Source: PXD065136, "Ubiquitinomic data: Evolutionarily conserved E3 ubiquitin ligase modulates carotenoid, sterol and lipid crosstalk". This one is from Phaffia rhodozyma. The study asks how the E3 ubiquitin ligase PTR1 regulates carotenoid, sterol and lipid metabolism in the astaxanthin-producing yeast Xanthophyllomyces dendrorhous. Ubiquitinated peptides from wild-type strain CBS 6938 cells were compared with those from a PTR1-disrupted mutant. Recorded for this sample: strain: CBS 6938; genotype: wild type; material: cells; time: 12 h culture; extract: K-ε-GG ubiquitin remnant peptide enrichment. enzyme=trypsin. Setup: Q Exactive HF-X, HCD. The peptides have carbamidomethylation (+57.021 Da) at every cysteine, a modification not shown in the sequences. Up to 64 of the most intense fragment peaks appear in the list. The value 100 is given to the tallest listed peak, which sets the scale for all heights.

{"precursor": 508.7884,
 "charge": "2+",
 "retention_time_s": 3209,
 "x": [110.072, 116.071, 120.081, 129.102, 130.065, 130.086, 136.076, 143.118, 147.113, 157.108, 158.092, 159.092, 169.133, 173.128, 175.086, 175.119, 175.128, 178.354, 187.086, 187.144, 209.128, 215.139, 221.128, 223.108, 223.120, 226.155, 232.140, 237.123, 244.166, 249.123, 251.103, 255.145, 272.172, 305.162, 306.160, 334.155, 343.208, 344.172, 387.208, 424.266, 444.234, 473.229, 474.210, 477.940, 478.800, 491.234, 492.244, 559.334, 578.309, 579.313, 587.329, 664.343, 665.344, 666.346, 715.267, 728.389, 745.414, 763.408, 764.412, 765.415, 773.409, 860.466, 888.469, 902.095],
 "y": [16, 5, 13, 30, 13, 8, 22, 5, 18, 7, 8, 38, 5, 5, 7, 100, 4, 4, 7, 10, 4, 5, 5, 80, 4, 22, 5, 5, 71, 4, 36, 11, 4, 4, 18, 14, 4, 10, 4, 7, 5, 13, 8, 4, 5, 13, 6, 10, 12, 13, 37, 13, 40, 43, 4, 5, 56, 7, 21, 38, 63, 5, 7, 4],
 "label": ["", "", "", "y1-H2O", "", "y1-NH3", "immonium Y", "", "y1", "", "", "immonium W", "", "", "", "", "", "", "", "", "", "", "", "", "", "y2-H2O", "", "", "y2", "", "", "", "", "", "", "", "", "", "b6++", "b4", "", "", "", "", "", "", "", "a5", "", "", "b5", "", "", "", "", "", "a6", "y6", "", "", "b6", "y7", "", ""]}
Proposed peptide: RPGLYWPK, confident, 99%
Mods: none | Theoretical neutral mass: 1015.5603 Da | Precursor error: +1.9 ppm | Share of listed intensity explained: 37% | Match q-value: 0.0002 | From protein: Inositol hexakisphosphate and diphosphoinositol-pentakisphosphate kinase (A0A0F7SLM3) | Residues: 762-769 | Observed mass: 1015.562 Da | Stretches of unproven order: G3-L4